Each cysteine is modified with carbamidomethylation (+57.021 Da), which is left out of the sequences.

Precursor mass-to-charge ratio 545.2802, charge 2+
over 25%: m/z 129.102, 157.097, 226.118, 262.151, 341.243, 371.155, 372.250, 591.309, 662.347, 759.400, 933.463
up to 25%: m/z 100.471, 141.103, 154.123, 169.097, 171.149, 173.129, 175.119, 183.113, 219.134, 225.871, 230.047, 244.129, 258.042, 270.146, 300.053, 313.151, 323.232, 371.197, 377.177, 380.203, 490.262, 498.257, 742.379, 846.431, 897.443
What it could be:
* VGSSDTAPLSR: 99%
Modified residues: none | Intensity explained: 57% | Backbone bonds with an ion: 5 of 10 | Organism: Mus musculus | Neutral mass: 1088.546 Da
Annotated peaks: a2 129.102, int AP-CO 141.103, b2 157.097, int AP 169.097, y1 175.119, b3-H2O 226.118, b3 244.129, y2 262.151, int TAP 270.146, b4-H2O 313.151, y7-H2O++ 371.197, y7++ 380.203, y7-NH3 742.379, y7 759.400, y8 846.431, y9 933.463

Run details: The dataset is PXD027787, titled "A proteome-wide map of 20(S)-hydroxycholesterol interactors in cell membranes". The sample under study is from Mus musculus. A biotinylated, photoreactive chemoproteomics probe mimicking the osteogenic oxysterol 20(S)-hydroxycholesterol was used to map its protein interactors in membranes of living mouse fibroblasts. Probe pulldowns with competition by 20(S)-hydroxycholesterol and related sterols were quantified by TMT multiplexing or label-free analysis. Recorded for this sample: strain: NIH3T3; material: cell lysate; extract: biotinylated 20(S)-hydroxycholesterol probe pulldown. The protease used was trypsin. Fragmentation: HCD.